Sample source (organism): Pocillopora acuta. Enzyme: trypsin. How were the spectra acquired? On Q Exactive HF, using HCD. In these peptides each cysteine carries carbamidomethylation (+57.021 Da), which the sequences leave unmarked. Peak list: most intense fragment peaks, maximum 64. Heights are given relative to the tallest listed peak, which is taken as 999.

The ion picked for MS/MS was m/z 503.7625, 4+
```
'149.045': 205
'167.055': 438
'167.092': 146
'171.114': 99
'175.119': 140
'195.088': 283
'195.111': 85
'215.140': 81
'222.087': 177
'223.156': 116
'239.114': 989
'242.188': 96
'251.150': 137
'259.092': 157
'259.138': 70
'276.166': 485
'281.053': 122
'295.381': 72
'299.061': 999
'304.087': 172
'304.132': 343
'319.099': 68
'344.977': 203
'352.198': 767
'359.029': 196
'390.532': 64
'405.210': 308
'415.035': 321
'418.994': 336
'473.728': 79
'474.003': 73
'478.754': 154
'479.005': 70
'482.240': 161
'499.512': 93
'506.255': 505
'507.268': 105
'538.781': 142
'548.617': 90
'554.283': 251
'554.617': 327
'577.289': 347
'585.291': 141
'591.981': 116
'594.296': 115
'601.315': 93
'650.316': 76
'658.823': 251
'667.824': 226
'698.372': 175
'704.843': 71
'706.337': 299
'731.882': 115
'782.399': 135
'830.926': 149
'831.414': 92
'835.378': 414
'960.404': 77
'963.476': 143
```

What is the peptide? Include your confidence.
{"THLPTKEEIKEEATETR": "99%"}

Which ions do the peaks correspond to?
ion	m/z
b2	239.114
b3	352.198
y4	506.255
y2	276.166
y7	835.378
y5	577.289
y14 3+ iso1	554.617
y3	405.210
y6	706.337
y14 3+	554.283
y11-H2O 2+	658.823
y11 2+	667.824
internal-PTKEEI	698.372
y8 2+	482.240
internal-EE	259.092
y14 2+	830.926
y8	963.476
y9 2+	538.781
internal-PTKEE	585.291
y1	175.119
internal-HL	251.150
y13 2+	782.399
internal-HL-CO	223.156
y15 3+	591.981
y10-H2O 2+	594.296
y12 2+	731.882
internal-IK	242.188
precursor-NH3 4+	499.512
y8-NH3 2+	473.728
y2-NH3	259.138

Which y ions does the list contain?
y1, y2, y3, y4, y5, y6, y7, y8, y9, y11, y12, y13, y14 and y15.

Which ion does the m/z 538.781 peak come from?
m/z 538.781: y9 2+, the last 9 residues (IKEEATETR), charge 2+.